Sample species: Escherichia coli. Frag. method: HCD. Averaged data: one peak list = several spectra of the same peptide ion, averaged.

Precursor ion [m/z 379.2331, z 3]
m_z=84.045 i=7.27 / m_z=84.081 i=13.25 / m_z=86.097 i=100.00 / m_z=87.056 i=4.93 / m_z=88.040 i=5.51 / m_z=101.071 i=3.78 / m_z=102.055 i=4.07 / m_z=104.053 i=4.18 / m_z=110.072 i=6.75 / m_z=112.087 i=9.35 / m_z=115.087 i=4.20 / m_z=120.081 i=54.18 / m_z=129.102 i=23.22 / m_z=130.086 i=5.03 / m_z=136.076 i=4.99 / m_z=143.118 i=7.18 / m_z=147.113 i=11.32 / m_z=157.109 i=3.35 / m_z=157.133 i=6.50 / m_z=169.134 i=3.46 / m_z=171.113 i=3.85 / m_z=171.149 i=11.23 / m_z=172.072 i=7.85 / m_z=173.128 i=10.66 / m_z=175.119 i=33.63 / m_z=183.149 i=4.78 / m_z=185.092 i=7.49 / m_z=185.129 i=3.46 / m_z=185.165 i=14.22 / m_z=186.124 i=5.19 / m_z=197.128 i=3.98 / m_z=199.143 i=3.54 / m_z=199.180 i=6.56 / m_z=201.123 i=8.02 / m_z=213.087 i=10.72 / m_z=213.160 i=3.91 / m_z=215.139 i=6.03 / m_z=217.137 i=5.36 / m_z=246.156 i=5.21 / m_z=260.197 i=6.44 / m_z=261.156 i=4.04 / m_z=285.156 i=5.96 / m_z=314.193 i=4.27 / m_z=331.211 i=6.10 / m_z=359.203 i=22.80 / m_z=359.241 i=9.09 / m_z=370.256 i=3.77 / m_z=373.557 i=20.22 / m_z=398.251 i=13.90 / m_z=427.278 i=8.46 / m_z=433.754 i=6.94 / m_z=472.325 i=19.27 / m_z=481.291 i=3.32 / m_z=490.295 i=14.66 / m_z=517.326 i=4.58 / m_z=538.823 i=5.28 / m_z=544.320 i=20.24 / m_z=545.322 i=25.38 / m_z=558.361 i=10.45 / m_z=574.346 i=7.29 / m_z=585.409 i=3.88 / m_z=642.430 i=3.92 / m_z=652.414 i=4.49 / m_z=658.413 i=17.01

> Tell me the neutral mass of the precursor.
From (m/z − 1.00728) × 3 we get 1134.677 Da.

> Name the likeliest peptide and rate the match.
RLGAFFIRR, probability 99%

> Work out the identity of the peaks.
86.10 -> imm L/I, 112.09 -> imm R-NH3, 120.08 -> imm F, 143.12 -> int. LG-CO, 157.11 -> y1-H2O, 171.11 -> int. LG, 175.12 -> y1, 261.16 -> int. FI, 314.19 -> y2-NH3, 370.26 -> a4, 373.56 -> prec-NH3^3, 398.25 -> b4, 427.28 -> y3-NH3, 433.75 -> y7^2, 481.29 -> b8^2, 490.30 -> y8^2, 517.33 -> a5, 545.32 -> b5, 574.35 -> y4-NH3

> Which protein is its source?
Glycerol-3-phosphate acyltransferase (plsB, P0A7A7), residues 346 to 354.

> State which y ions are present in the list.
y1, y7 and y8.

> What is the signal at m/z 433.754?
The peak at m/z 433.754 comes from y7^2, that is, the last 7 residues (GAFFIRR), charge 2+.

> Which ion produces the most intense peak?
The m/z 86.097 peak is imm L/I, meaning the immonium ion of leucine or isoleucine.